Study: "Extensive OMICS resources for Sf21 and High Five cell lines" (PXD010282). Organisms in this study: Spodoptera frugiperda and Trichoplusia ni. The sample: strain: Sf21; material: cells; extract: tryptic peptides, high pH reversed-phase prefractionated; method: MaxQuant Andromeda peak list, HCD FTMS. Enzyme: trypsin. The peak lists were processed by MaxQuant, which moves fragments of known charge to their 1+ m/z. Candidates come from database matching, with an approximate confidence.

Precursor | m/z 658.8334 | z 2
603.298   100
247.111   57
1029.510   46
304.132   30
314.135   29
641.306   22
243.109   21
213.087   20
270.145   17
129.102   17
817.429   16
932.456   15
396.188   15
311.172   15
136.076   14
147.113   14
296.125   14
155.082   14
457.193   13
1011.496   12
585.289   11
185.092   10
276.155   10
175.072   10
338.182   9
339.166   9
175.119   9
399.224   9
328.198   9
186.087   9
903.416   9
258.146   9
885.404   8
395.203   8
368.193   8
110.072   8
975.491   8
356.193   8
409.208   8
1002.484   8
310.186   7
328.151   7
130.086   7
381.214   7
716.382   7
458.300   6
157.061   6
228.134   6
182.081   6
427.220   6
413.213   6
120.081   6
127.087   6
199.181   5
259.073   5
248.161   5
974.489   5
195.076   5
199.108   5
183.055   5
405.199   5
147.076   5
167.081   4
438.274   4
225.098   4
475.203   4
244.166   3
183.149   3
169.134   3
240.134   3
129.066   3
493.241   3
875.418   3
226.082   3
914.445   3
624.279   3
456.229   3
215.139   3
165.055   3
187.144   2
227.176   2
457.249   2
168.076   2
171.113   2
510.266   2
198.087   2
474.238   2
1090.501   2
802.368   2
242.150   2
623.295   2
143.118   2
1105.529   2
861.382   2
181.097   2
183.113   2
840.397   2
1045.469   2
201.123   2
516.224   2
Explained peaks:
129.102  y1-H2O
130.086  y1-NH3
147.076  a2
147.113  y1
157.061  b2-H2O
175.072  b2
258.146  y2-H2O
270.145  b3-H2O
276.155  y2
296.125  internal PDT-H2O
314.135  internal PDT
328.151  internal PTE
405.199  y3
427.220  internal IPDT
457.193  internal PTEE
585.289  y5-H2O
603.298  y5
716.382  y6
817.429  y7
914.445  y8-H2O
932.456  y8
1011.496  y9-H2O
1029.510  y9
Match: SSIPDTIPTEEK, 0.99
PTMs: none; Elemental formula: C56H93N13O23; Error: +1.2 ppm; Intensity explained: 42%; Cleavages seen: 9 of 11; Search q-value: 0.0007; Protein match: Protein GPR107 isoform X1 (LOC118265858, A0A9R0E648); Location: 136-147; Protein's organism: Spodoptera frugiperda; Stretches of unproven order: P8-T9